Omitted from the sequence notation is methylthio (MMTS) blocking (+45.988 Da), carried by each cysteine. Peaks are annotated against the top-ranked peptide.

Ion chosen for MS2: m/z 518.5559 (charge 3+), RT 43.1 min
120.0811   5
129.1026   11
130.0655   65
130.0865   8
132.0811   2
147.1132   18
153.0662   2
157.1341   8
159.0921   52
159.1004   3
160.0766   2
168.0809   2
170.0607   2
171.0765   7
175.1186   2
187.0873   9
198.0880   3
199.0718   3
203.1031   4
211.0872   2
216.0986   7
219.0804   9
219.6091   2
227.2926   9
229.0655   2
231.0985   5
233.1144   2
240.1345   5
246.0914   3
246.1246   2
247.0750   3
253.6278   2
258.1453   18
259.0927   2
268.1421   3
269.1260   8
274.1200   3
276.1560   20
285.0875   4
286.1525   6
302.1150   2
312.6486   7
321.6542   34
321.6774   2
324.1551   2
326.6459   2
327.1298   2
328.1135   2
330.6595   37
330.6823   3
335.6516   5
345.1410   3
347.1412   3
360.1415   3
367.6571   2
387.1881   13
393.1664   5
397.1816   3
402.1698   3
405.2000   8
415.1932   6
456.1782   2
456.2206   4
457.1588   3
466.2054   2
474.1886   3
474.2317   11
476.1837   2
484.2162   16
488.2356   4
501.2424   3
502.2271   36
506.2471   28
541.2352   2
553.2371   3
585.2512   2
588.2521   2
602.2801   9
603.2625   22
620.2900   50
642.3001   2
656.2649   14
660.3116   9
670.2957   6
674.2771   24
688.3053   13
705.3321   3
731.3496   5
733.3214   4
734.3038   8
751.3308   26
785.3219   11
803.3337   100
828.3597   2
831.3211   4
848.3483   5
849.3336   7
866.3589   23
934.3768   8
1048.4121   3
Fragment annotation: 147.1132: y1; 276.1560: y2; 405.2000: y3; 203.1031: y3²⁺; 506.2471: y4; 253.6278: y4²⁺; 620.2900: y5; 751.3308: y6; 866.3589: y7; 286.1525: b2; 415.1932: b3; 502.2271: b4; 688.3053: b5; 803.3337: b6; 402.1698: b6²⁺; 934.3768: b7; 1048.4121: b8; 129.1026: y1-H2O; 130.0865: y1-NH3; 258.1453: y2-H2O; 387.1881: y3-H2O; 488.2356: y4-H2O; 602.2801: y5-H2O; 603.2625: y5-NH3; 733.3214: y6-H2O; 734.3038: y6-NH3; 367.6571: y6-NH3²⁺; 848.3483: y7-H2O; 849.3336: y7-NH3; 268.1421: b2-H2O; 269.1260: b2-NH3; 397.1816: b3-H2O; 484.2162: b4-H2O; 670.2957: b5-H2O; 335.6516: b5-H2O²⁺; 785.3219: b6-H2O; 393.1664: b6-H2O²⁺; 474.2317: a4; 660.3116: a5; 198.0880: int. NT-H2O; 216.0986: int. NT; 219.0804: int. DM-CO; 231.0985: int. TE; 246.0914: int. MN; 246.1246: int. SW-CO; 247.0750: int. DM; 259.0927: int. EE; 274.1200: int. SW; 302.1150: int. WD; 327.1298: int. NTE-H2O; 345.1410: int. NTE; 347.1412: int. MNT; 360.1415: int. TEE; 476.1837: int. MNTE; 159.0921: imm W
Match: ERESWDMNTEEK
Estimated probability: 0.99
Molecular formula: C63H96N18O26S
Theoretical neutral mass: 1552.6464 Da
Precursor mass error: -0.3 ppm
Explained intensity: 68%
Cleavages seen: 10 of 11
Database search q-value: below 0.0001
Observed mass: 1552.646 Da
Order not fixed by the main ion series: E1-R2

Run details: The analysed material came from Arabidopsis thaliana. Conditions of this sample: strain: Col-0; material: seedlings, 7-day-old; extract: streptavidin pull-down of biotinylated proteins, on-bead trypsin digest. Cleaved with trypsin. Fragmentation by HCD; spectra measured on Orbitrap Exploris 480.